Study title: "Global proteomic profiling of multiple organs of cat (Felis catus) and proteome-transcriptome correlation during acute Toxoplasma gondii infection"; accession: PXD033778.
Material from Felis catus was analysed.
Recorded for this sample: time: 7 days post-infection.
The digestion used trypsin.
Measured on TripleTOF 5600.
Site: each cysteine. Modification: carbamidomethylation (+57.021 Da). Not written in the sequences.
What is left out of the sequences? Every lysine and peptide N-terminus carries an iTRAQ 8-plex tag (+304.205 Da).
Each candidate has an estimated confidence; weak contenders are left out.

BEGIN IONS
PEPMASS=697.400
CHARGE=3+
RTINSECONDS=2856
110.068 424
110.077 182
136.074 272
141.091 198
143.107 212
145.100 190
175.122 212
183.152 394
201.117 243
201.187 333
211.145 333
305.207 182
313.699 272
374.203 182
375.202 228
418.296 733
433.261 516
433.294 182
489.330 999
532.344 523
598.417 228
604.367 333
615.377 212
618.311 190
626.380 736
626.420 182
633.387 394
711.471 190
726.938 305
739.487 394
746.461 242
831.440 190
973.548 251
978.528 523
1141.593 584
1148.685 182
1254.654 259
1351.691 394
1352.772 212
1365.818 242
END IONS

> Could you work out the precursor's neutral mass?
Take the m/z, subtract 1.00728, multiply what remains by 3, and you get 2089.178 Da.

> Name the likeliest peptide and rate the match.
1) IAHIPLYFVNAQFPR (99%)

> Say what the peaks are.
y1 175.122
y7 831.440
y8 978.528
y9 1141.593
y10 1254.654
y11 1351.691
b1 418.296
b2 489.330
b3 626.380
b3^2 313.699
b4 739.487
internal IP 211.145
imm Y 136.074